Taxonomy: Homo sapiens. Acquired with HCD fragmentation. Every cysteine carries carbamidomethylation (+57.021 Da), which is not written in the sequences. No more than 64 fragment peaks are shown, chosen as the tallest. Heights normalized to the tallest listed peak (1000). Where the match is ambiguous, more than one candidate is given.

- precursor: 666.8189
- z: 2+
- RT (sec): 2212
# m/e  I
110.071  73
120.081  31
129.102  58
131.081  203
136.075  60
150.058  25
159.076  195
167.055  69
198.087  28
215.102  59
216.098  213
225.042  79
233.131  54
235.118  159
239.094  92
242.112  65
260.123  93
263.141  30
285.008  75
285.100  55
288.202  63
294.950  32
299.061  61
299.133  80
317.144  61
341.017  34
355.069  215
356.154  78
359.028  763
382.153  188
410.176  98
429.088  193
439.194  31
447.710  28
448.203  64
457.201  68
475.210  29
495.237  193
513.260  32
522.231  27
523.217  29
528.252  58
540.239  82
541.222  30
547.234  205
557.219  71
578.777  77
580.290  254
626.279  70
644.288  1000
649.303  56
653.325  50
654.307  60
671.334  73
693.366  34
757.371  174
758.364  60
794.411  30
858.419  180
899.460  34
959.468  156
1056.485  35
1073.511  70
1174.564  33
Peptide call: SATNTTLPHM[Oxidation]LM
Confidence: 0.98
Molecular formula: C55H93N15O19S2
Calculated monoisotopic mass: 1331.6214 Da
Mass error: +1.4 ppm
Intensity explained: 61%
Bonds covered: 10 of 11
From protein: Transcriptional repressor p66-beta (GATAD2B, Q8WXI9)
Protein positions: 250-261
Protein's organism: Homo sapiens
Order not fixed by the main ion series: S1-A2
Annotated peaks: y1 +M at 150.058; y2 +L at 263.141; y3 +M[Oxidation] at 410.176; y4 +H at 547.234; y5 +P at 644.288; y6 +L at 757.371; y7 +T at 858.419; y8 +T at 959.468; y9 +N at 1073.511; y10 +T at 1174.564; b2 +SA at 159.076; b3 +T at 260.123; b5 +NT at 475.210; y5-CH4SO at 580.290; y9-NH3 at 1056.485; y9-H2O²⁺ at 528.252; y10-H2O²⁺ at 578.777; b3-H2O at 242.112; b4-H2O at 356.154; b5-H2O at 457.201; b7-H2O at 671.334; a2 at 131.081; int(TN-H2O) at 198.087; int(TN) at 216.098; int(PH) at 235.118; int(HM[Oxidation]) at 285.100; int(TNT-H2O) at 299.133; int(TNT) at 317.144; int(PHM[Oxidation]) at 382.153; int(LPHM[Oxidation]) at 495.237; H immonium at 110.071